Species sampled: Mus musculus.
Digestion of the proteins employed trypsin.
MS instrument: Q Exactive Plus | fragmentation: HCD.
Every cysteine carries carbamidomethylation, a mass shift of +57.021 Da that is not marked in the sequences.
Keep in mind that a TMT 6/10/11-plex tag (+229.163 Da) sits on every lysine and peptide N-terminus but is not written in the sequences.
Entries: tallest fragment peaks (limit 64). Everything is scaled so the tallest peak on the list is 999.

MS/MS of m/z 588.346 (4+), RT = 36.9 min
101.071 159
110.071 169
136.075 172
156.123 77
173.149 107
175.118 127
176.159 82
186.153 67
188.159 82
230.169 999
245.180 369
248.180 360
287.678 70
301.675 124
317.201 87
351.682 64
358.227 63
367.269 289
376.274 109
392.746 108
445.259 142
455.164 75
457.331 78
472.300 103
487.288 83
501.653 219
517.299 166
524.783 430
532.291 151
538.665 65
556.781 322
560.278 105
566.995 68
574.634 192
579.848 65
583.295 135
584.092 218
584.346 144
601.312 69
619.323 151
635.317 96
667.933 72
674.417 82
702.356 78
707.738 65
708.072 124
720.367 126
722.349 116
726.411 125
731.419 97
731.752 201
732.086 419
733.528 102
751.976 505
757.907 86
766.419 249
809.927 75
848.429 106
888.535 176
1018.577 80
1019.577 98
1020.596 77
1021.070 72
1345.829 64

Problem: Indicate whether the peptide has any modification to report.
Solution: No, there is none to report.

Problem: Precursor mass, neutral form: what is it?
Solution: M = (m/z − 1.00728) × 4 = 2349.355 Da.

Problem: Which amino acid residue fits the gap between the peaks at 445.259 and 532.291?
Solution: Between the peaks lies a gap of 87.032, matching serine (S), for which the residue mass is 87.032.

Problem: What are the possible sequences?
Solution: SQSSTQPAEKDKK (0.99)

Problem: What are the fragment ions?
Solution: 230.17 = tag ion, 751.98 = y7²⁺, 245.18 = y2³⁺, 367.27 = y2²⁺, 501.65 = y7³⁺, 584.09 = prec-NH3⁴⁺, 101.07 = immonium Q, 619.32 = b4, 532.29 = b3, 584.35 = prec-NH3⁴⁺ iso1, 445.26 = b2, 720.37 = b5, 376.27 = y1, 848.43 = b6, 733.53 = y2, 317.20 = b1, 702.36 = b5-H2O, 667.93 = y5²⁺, 601.31 = b4-H2O

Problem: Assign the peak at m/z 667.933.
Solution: The signal at m/z 667.933 is annotated y5²⁺: the last 5 residues (EKDKK), charge 2+.

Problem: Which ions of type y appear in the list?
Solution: y1, y2, y5 and y7.

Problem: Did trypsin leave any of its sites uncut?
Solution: 2 found, after K10 and K12.